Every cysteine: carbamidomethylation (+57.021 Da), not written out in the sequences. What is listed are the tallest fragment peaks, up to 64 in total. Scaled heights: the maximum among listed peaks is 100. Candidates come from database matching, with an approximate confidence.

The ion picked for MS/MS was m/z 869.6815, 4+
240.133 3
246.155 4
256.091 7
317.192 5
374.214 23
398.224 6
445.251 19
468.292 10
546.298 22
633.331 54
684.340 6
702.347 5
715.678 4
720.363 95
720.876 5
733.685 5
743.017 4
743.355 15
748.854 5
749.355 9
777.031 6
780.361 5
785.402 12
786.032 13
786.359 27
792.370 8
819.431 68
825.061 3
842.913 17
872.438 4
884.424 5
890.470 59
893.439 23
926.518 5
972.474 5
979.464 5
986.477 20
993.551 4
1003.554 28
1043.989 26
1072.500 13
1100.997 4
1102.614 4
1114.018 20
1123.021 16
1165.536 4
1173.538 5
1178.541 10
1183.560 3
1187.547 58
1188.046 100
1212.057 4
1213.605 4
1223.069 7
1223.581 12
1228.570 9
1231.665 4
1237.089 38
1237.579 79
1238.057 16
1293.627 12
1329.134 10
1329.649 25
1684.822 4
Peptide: KYEAGPPELLDRAEDTWDGTEVLAVSSTAGAAR
Certainty: very strong, 99%
Mods: none | Chemical formula: C150H235N41O54 | Calculated monoisotopic mass: 3474.6903 Da | Precursor error: +1.9 ppm | Stretches of unproven order: K1-D11, R12-A13, A32-R33
Fragment ions:
246.16 → y2
317.19 → y3
374.21 → y4
445.25 → y5
546.30 → y6
633.33 → y7
720.36 → y8
819.43 → y9
890.47 → y10
1003.55 → y11
1102.61 → y12
1231.67 → y13
1213.61 → b11
720.88 → b13^2
785.40 → b14^2
1684.82 → b15
842.91 → b15^2
893.44 → b16^2
986.48 → b17^2
1043.99 → b18^2
1072.50 → b19^2
1123.02 → b20^2
1187.55 → b21^2
1237.09 → b22^2
825.06 → b22^3
1293.63 → b23^2
1329.13 → b24^2
702.35 → y8-18
1237.58 → y24-17^2
884.42 → b16-18^2
1114.02 → b20-18^2
1178.54 → b21-18^2
1228.57 → b22-17^2
1188.05 → b21^2 isotope

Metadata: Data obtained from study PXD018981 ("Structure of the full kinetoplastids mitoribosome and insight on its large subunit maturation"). The study covers Leishmania tarentolae and Trypanosoma cruzi cruzi. Peptides were generated by digestion with trypsin. The instrument was Q Exactive.